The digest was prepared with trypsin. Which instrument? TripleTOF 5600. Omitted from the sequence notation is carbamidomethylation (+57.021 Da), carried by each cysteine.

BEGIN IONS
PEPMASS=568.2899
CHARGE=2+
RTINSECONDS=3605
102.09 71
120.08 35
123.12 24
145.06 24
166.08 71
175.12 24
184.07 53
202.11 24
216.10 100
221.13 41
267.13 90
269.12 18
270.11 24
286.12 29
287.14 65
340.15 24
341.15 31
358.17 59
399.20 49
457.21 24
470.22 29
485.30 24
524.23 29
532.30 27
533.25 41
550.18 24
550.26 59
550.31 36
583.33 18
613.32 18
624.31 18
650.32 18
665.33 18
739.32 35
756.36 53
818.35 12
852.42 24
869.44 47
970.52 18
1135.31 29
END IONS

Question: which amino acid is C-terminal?
Phenylalanine, written F.

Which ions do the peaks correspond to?
166.08 is y1; 267.13 is y2; 665.33 is y6; 216.10 is b2; 287.14 is b3; 358.17 is b4; 756.36 is b8; 869.44 is b9; 269.12 is b3-18; 270.11 is b3-17; 341.15 is b4-17; 624.31 is b7-18; 739.32 is b8-17; 852.42 is b9-17; 120.08 is imm(F)

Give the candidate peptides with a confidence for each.
1. NTAALNGNITF [99%]

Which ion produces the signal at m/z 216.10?
The peak at m/z 216.10 is the ion b2, which here means the first 2 residues (NT), charge 1+.

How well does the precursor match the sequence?
That is an error of -1.5 ppm, since the calculated m/z is 568.2907.

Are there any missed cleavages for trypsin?
No missed cleavages.

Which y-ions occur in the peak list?
y1, y2 and y6.